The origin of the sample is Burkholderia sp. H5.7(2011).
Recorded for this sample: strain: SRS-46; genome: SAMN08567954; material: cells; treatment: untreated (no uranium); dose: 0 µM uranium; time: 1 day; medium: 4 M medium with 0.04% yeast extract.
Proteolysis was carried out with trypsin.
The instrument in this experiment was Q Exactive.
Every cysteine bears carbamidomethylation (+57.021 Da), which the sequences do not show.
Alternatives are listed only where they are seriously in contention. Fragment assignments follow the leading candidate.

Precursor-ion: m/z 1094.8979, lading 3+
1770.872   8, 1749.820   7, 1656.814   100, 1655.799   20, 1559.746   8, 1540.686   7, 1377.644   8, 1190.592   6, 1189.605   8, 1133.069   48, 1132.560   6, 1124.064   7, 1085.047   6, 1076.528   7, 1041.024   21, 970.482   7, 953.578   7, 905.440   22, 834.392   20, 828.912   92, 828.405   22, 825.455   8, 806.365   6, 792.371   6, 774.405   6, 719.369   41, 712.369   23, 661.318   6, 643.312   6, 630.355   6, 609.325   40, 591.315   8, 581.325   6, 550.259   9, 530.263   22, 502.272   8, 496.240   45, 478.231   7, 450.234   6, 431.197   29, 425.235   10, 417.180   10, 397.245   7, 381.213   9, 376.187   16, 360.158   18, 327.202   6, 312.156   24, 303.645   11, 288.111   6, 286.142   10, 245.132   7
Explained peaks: y6 719.369 | y7 834.392 | y9 1076.528 | y14 1559.746 | y15 1656.814 | y15 2+ 828.912 | y19 2+ 1041.024 | y21 2+ 1133.069 | y22 2+ 1189.605 | b2 245.132 | b3 360.158 | b4 431.197 | b5 530.263 | b8 905.440 | y21-H2O 2+ 1124.064 | a5 502.272 | internal-DAV 286.142 | internal-PVD 312.156 | internal-IDF 376.187 | internal-PSPV 381.213 | internal-PSPVD 496.240 | internal-PSPVDI 609.325
Candidates, best first:
  MLDAVIDFLPSPVDIPPVTGELEN(deam)GEKTER - fairly confident
PTMs: deamidation on N24
Elemental formula: C145H232N34O50S
Theoretical neutral mass: 3281.6377 Da
Intensity explained: 70%
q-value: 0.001
Protein: Elongation factor G (fusA, A0A0J5VT33)
Residues whose order the peaks leave open: M1-L2, I6-F8, P10-S11, P12-I15, P17-E21, L22-E23, G25-R30